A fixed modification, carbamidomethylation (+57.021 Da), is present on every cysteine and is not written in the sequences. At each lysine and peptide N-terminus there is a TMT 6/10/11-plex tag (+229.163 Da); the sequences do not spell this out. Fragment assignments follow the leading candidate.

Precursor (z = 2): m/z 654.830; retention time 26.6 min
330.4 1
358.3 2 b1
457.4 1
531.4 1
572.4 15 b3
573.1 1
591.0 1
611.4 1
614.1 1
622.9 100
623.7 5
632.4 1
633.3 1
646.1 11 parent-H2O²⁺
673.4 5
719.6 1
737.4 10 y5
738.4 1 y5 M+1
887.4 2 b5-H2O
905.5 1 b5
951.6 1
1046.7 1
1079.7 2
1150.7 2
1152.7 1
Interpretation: QVDM(ox)WQTR
Estimated confidence: 99%
Mods: oxidation on M4; Chemical formula: C53[13C]4H90N15[15N]O17S; Cleavages seen: 3 of 7; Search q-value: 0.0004; Source protein: Transmembrane protein 65 (Tmem65, Q4VAE3); Position in protein: 189-196; Protein's organism: Mus musculus; Observed mass: 1307.645 Da; Order not fixed by the main ion series: V2-D3, M4-W5, Q6-R8

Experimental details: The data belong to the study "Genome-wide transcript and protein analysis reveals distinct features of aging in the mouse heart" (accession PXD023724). The sample is from Mus musculus. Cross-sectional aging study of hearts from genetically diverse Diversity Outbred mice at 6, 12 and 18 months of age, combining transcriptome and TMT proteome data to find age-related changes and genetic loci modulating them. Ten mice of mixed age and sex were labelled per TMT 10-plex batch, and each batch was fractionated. Sample conditions: strain: Diversity Outbred; material: heart; mixed in run: 10 mice of ages 6, 12 and 18 months, both sexes. Digestion of the proteins employed trypsin. MS2 spectra: CID, acquired on Orbitrap Fusion. The fragment scans are low resolution (about ±0.5 m/z).